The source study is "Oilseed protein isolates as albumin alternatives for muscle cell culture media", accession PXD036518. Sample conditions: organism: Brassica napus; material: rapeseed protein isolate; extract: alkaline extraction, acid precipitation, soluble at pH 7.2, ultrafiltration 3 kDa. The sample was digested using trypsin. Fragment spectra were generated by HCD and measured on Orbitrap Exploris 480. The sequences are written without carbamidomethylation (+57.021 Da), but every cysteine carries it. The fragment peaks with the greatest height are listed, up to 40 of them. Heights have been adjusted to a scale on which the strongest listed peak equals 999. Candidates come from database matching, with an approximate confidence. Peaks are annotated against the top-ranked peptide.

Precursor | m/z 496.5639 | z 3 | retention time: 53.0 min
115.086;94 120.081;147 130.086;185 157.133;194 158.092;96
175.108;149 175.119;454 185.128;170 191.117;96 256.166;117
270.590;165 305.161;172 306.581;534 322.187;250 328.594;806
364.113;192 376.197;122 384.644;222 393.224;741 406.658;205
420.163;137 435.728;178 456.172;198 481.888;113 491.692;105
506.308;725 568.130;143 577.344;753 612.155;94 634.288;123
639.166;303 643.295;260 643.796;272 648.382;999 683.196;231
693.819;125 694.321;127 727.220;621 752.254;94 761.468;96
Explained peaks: 120.081 = F immonium, 157.133 = int. AI-CO, 158.092 = y1-NH3, 175.108 = a2, 175.119 = y1, 185.128 = int. AI, 256.166 = int. AIA, 305.161 = y2-NH3, 322.187 = y2, 376.197 = y3-NH3, 393.224 = y3, 506.308 = y4, 577.344 = y5, 634.288 = y12-H2O 2+, 643.295 = y12 2+, 643.796 = y12 2+ isotope, 648.382 = y6, 693.819 = y13 2+, 694.321 = y13 2+ isotope, 727.220 = b7, 761.468 = y7
Match: TTGNEDAIAALAFR with a calcium ion in place of two protons (+37.947 Da); the site is not settled
ID confidence: good
Precursor neutral mass: 1486.670 Da